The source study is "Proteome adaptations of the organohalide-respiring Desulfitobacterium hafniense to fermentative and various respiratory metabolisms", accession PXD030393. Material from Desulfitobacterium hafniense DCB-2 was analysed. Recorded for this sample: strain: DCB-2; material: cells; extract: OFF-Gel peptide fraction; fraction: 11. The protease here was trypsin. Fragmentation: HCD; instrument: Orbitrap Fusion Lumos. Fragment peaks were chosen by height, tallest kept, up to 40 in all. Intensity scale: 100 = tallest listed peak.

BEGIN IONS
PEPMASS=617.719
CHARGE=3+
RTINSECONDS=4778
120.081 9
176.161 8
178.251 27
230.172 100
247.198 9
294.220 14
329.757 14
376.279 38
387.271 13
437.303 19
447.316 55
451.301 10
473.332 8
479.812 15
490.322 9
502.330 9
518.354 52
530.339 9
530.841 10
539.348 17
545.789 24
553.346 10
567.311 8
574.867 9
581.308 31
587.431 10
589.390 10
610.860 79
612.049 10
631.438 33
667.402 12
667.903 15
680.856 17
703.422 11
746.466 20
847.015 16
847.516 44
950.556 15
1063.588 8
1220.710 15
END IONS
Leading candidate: (+229.16)-K(+229.16)VSQGFDLAAK(+229.16)
Confidence: very high, 99%
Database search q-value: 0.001
Species: Desulfitobacterium hafniense
Observed mass: 1850.135 Da
Assignments:
120.08 → imm. F
230.17 → tag ion
294.22 → b1^2
376.28 → y1
387.27 → b3^2
447.32 → y2
451.30 → b4^2
479.81 → b5^2
518.35 → y3
553.35 → b6^2
587.43 → b1
610.86 → b7^2
612.05 → parent-17^3
631.44 → y4
667.40 → b8^2
667.90 → b8^2+i
746.47 → y5
950.56 → y7
1220.71 → b7